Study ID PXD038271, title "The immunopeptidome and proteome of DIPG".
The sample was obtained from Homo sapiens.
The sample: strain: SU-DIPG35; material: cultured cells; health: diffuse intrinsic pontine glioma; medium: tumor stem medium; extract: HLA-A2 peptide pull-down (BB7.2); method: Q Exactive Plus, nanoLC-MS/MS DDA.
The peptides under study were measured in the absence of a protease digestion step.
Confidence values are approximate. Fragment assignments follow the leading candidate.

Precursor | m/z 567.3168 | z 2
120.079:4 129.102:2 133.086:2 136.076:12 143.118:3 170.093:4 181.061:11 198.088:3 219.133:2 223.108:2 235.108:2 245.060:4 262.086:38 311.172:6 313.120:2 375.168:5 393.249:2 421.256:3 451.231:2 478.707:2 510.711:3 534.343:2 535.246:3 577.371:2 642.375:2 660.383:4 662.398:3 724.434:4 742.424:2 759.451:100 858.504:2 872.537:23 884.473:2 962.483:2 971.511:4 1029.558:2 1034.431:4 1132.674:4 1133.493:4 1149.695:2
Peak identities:
| m/z | ion |
|---|---|
| 421.256 | y3 |
| 534.343 | y4 |
| 662.398 | y5 |
| 759.451 | y6 |
| 872.537 | y7 |
| 262.086 | b2 |
| 375.168 | b3 |
| 742.424 | y6-NH3 |
| 198.088 | b2-CH4SO |
| 245.060 | b2-NH3 |
| 311.172 | b3-CH4SO |
| 642.375 | int(PQIFR) |
| 120.079 | Imm-F |
Best match: NM[+15.9949]LPQIFRV (almost certain)
Mods: oxidation on M2; Theoretical neutral mass: 1132.6063 Da; Intensity explained: 69%; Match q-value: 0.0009; Source protein: Ferry endosomal RAB5 effector complex subunit 3 (FERRY3, Q9NQ89); Location: 534-542; Protein's organism: Homo sapiens; Observed mass: 1132.619 Da; Residues whose order the peaks leave open: N1-M2, F7-V9